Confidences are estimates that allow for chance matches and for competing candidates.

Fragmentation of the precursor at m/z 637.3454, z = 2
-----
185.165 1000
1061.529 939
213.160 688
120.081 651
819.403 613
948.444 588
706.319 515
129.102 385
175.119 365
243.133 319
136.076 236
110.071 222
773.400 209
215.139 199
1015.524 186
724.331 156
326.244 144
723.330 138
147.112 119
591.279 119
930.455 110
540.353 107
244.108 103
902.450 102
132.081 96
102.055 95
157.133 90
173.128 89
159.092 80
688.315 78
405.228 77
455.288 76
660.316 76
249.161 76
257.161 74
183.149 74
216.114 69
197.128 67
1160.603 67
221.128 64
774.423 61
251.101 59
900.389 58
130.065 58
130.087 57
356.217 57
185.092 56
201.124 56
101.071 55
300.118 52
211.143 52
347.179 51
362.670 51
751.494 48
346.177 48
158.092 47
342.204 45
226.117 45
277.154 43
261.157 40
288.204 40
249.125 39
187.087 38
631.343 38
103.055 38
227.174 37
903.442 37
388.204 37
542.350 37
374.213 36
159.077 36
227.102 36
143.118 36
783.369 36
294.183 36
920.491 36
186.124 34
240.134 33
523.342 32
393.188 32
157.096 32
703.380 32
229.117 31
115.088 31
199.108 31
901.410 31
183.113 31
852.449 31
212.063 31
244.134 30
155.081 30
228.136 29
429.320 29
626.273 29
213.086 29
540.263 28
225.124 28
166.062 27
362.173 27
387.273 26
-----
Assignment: LVLELS(fo)GEMVR
Estimated confidence: 0.85
Other candidates: another sequence or form, 0.15
Modified residues: formylation on S6; Mass error: +1.2 ppm; Backbone bonds with an ion: 7 of 10; From protein: NADH dehydrogenase [ubiquinone] iron-sulfur protein 2, mitochondrial (Ndufs2, Q91WD5); Species: Mus musculus; Precursor neutral mass: 1272.676 Da
Peaks accounted for: a2 = 185.165, y9 = 1061.529, b2 = 213.160, y7 = 819.403, y8 = 948.444, y6 = 706.319, y1 = 175.119, internal LE = 243.133, internal LE-CO = 215.139, b3 = 326.244, imm E = 102.055, y6-H2O = 688.315, y3 = 405.228, b4 = 455.288, y2-NH3 = 257.161, y10 = 1160.603, internal LEL = 356.217, internal LS(fo)-CO = 201.124, y1-NH3 = 158.092, internal VLE = 342.204, y3-NH3 = 388.204, internal LS(fo) = 229.117, internal LE-H2O = 225.124

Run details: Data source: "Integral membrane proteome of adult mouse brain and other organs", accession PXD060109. The biological source of the sample is Mus musculus. The sample: genotype: wild type; material: heart; extract: integral membrane fraction (carbonate-extracted); time: adult. enzyme=trypsin.